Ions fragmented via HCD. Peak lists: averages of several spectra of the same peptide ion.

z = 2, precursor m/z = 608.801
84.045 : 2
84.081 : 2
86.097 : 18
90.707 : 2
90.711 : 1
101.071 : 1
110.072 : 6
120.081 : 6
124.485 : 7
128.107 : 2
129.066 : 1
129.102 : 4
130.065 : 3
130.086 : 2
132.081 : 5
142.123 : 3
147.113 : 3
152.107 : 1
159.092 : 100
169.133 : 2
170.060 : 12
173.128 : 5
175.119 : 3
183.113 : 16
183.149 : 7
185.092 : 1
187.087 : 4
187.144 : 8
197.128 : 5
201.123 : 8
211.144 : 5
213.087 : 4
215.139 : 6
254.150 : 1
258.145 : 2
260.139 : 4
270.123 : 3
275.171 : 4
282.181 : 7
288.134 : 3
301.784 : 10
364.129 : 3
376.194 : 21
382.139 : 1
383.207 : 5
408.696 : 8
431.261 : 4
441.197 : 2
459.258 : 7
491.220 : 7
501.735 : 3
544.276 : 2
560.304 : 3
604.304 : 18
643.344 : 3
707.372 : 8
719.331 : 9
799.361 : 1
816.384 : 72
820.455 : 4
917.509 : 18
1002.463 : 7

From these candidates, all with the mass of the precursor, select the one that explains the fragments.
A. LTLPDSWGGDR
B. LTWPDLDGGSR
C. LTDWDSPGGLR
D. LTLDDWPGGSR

Answer: B

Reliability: 99%
Matched peaks: y1+ +R 175.119 | y4+ +GGS 376.194 | y5+ +D 491.220 | y6+ +L 604.304 | y7+ +D 719.331 | y8+ +P 816.384 | y8++ 408.696 | y9+ +W 1002.463 | y9++ 501.735 | b2+ +LT 215.139 | y8-NH3+ 799.361 | b2-H2O+ 197.128 | b3-H2O+ 383.207 | a2+ 187.144 | internal PD-CO 185.092 | internal PD 213.087 | internal TW-CO 260.139 | internal TW-H2O 270.123 | internal TW 288.134 | internal PDLD 441.197 | immonium L/I 86.097 | immonium W 159.092